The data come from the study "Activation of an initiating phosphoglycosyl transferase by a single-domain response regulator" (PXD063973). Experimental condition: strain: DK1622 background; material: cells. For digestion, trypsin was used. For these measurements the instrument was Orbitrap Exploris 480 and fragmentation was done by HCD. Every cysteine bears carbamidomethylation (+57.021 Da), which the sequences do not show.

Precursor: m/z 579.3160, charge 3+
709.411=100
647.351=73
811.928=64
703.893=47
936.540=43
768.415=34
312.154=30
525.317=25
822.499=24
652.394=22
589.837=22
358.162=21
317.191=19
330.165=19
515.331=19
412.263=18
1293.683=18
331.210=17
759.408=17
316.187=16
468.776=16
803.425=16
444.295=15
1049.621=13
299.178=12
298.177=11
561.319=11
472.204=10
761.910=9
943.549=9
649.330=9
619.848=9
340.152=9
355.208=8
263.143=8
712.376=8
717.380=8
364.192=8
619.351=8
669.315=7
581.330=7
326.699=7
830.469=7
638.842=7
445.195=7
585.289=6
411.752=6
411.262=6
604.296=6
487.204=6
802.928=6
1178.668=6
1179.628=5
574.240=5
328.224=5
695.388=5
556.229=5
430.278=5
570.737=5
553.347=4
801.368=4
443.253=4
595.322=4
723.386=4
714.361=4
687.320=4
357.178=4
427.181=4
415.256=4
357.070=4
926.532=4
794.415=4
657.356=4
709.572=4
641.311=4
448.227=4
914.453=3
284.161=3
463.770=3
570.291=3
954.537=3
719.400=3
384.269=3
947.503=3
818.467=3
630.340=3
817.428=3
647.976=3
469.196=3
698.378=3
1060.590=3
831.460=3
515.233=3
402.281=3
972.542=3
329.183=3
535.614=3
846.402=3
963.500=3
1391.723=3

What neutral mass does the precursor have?
Subtract 1.00728 from the m/z and multiply the result by 3: 1734.926 Da.

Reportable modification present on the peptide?
Nope.

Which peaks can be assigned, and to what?
312.154 -> b3-18, 326.699 -> y6^2, 330.165 -> b3, 331.210 -> y3, 340.152 -> int(EID-18), 355.208 -> y7^2, 357.178 -> int(ELN), 358.162 -> int(EID), 411.752 -> y8^2, 415.256 -> a4, 443.253 -> b4, 444.295 -> y4, 445.195 -> int(SEID), 468.776 -> y9^2, 472.204 -> int(DELN), 487.204 -> int(EIDE), 515.331 -> y5, 525.317 -> y10^2, 581.330 -> y11-17^2, 589.837 -> y11^2, 638.842 -> y12-17^2, 647.351 -> y12^2, 652.394 -> y6, 669.315 -> b6-18, 687.320 -> b6, 695.388 -> y13-17^2, 703.893 -> y13^2, 709.411 -> y7, 759.408 -> y14-18^2, 768.415 -> y14^2, 802.928 -> y15-18^2, 803.425 -> y15-17^2, 811.928 -> y15^2, 822.499 -> y8, 914.453 -> b8, 936.540 -> y9, 1049.621 -> y10, 1178.668 -> y11, 1293.683 -> y12

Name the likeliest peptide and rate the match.
ISEIDELNIGHAIVGR (confident, 99%)
Looks chimeric with: TLLLLASDSPK (2+, m/z 579.35): 328.224 -> b3, 604.296 -> y6, 717.380 -> y7, 830.469 -> y8, 943.549 -> y9